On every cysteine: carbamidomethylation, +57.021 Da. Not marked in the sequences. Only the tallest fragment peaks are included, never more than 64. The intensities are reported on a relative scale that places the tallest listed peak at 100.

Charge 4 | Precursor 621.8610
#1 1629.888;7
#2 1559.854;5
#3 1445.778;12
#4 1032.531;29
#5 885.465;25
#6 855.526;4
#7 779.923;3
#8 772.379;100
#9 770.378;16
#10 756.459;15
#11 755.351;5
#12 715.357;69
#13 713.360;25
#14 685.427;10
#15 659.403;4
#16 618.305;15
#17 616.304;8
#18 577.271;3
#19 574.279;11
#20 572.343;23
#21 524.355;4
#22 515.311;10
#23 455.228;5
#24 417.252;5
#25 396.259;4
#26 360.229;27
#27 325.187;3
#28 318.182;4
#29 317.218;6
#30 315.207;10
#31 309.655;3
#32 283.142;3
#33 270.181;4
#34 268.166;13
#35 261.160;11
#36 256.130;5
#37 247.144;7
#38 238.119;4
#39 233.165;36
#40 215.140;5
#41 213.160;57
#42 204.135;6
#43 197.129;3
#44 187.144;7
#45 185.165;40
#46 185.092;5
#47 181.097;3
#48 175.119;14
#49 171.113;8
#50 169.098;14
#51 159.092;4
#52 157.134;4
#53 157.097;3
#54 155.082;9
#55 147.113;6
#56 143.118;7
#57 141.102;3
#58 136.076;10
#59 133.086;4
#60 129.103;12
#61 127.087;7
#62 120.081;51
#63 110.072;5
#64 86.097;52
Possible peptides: {"KKPAVPAVGGPGVDDGLAVALGPTLGK": "99%"}
Modifications: none
Formula: C112H190N30O33
Calculated monoisotopic mass: 2483.4112 Da
Precursor mass error: +1.5 ppm
Cleavages seen: 13 of 26
Protein: Protein kinase domain-containing protein (SMACR_08748, A0A8S9A1P5)
Taxon: Sordaria macrospora
Matched peaks:
  147.113 y1 +K
  204.135 y2 +G
  317.218 y3 +L
  515.311 y5 +PT
  572.343 y6 +G
  685.427 y7 +L
  756.459 y8 +A
  855.526 y9 +V
  129.103 b2²⁺ +KK
  524.355 b5 +PAV
  396.259 b8²⁺ +PAV
  1445.778 b16
  779.923 b17²⁺ +L
  1629.888 b18 +A
  86.097 imm. L/I

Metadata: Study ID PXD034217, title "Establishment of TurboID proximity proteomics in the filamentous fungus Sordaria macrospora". Sample organism: Sordaria macrospora. Conditions of this sample: material: mycelium; medium: Sordaria Westergaard's medium with 50 nM biotin and 40 mg/L arginine; time: 4 days growth; treatment: biotin boost 10 µM, 30 min; extract: biotin affinity purification (Strep-Tactin). The sample was digested using trypsin. Instrument of acquisition: Q Exactive HF. Peaks come from MaxQuant's processed lists, in which most multiply charged fragments are given as 1+.